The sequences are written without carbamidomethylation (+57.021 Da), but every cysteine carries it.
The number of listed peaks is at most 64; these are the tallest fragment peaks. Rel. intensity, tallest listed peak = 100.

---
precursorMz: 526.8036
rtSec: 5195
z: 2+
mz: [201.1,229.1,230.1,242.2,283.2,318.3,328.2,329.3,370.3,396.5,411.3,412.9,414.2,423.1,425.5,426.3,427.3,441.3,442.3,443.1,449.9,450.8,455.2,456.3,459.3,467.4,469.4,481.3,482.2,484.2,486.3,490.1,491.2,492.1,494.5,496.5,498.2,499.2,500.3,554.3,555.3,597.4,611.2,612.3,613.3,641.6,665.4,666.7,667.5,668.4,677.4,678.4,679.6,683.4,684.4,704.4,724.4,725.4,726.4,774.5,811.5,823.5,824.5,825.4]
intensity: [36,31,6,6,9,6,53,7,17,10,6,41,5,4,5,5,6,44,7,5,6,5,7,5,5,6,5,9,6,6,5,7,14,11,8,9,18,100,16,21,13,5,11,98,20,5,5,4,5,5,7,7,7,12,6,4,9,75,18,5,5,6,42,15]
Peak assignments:
* 242.2 = y2 +GR(+10.01)
* 370.3 = y3 +Q
* 499.2 = y4 +E
* 612.3 = y5 +L
* 725.4 = y6 +L
* 824.5 = y7 +V
* 412.9 = y7²⁺
* 229.1 = b2 +DI
* 328.2 = b3 +V
* 441.3 = b4 +L
* 554.3 = b5 +L
* 683.4 = b6 +E
* 811.5 = b7 +Q
* 481.3 = y4-H2O
* 665.4 = b6-H2O
* 201.1 = a2
* 442.3 = b4 M+1
* 500.3 = y4 M+1
* 613.3 = y5 M+1
* 684.4 = b6 M+1
* 726.4 = y6 M+1
* 825.4 = y7 M+1
Putative peptide: DIVLLEQGR(+10.01)
Probability correct: 99%
Also possible: none
Mods: a heavy SILAC label on R9
Chemical formula: C39[13C]6H79N9[15N]4O15
Mass error: +2.4 ppm
Explained intensity: 70%
Bonds covered: 6 of 8
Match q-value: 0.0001
Protein match: Pyruvate dehydrogenase phosphatase regulatory subunit, mitochondrial (PDPR, Q8NCN5)
Location: 68-76
Protein's organism: Homo sapiens
Stretches of unproven order: D1-I2, G8-R9

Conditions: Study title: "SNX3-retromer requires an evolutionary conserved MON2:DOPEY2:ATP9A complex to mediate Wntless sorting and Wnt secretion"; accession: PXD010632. Sample species: Homo sapiens. Experimental condition: strain: RPE-1; material: cell lysate; extract: GFP nanotrap immunoprecipitation; silac channels: GFP (light), GFP-SNX3 (medium), GFP-SNX12 (heavy). Proteolysis was carried out with trypsin. Instrument and fragmentation method: LTQ Orbitrap Velos, CID. Expect fragment mass errors of up to 0.5 m/z.